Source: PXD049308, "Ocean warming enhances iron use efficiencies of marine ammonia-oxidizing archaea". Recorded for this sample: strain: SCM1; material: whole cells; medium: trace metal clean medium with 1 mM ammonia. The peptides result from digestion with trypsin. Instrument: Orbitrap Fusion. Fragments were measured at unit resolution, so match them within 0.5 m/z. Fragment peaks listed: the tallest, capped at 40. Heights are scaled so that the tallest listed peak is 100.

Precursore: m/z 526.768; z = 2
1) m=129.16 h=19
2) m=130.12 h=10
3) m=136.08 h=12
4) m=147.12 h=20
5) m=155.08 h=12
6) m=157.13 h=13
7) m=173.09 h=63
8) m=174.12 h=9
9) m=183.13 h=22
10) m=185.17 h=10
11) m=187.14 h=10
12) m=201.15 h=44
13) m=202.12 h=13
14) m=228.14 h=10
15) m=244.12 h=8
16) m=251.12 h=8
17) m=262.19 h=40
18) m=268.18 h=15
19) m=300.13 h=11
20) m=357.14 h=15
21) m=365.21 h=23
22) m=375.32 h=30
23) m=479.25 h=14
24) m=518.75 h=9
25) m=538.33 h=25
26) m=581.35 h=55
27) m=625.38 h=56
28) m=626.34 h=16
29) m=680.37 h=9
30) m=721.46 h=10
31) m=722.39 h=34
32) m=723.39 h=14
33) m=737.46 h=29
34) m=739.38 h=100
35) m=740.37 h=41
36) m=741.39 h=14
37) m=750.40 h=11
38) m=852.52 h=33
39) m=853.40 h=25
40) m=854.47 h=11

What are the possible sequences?
- EAINSYLDK 99%

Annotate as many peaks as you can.
* 129.16 = y1-18
* 136.08 = imm Y
* 147.12 = y1
* 173.09 = a2
* 183.13 = b2-18
* 201.15 = b2
* 262.19 = y2
* 375.32 = y3
* 538.33 = y4
* 625.38 = y5
* 626.34 = y5 iso1
* 722.39 = y6-17
* 723.39 = y6-17 iso1
* 739.38 = y6
* 740.37 = y6 iso1
* 852.52 = y7